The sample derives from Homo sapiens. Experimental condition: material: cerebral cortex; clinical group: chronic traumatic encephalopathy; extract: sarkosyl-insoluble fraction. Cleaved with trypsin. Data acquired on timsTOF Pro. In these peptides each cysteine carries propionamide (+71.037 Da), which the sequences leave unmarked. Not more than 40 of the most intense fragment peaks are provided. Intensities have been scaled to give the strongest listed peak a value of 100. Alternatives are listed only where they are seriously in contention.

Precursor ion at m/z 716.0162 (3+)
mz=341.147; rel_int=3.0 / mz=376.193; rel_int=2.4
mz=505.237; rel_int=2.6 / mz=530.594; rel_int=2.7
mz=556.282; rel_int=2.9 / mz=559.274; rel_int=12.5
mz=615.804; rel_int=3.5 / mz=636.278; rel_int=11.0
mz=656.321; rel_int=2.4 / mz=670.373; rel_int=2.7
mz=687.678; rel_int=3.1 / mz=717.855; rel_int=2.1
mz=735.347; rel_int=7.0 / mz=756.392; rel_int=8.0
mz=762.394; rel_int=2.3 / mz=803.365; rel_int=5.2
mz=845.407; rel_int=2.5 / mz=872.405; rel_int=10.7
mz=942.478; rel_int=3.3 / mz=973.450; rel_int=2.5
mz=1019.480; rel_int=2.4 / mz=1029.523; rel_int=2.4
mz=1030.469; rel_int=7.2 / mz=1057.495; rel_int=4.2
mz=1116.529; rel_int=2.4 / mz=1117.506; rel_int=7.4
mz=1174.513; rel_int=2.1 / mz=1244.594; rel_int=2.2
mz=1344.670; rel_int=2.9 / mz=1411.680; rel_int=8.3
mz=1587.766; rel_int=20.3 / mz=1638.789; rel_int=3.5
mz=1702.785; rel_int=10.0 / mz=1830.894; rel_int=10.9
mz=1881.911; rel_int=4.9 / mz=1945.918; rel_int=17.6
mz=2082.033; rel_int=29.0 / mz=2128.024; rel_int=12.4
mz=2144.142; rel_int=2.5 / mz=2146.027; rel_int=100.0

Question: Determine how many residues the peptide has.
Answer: 20 residues long.

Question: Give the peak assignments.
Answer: 376.193 y4+, 505.237 y5+ +E, 636.278 y6+ +M, 735.347 y7+ +V, 872.405 y8+ +H, 973.450 y9+ +T, 1030.469 y10+ +G, 1117.506 y11+ +S, 615.804 y12++ +L, 1587.766 y15+ +PM[Oxidation]L, 1702.785 y16+ +D, 1830.894 y17+ +K, 1945.918 y18+ +D, 559.274 b5+, 656.321 b6+ +P, 803.365 b7+ +M[Oxidation], 1029.523 b9+ +LL, 1411.680 b13+, 1638.789 y16-CH4SO+, 1881.911 y18-CH4SO+, 2146.027 p+

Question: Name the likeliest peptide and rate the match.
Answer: SLDKDPM[Oxidation]LLSGTHVMEGSGR, 99%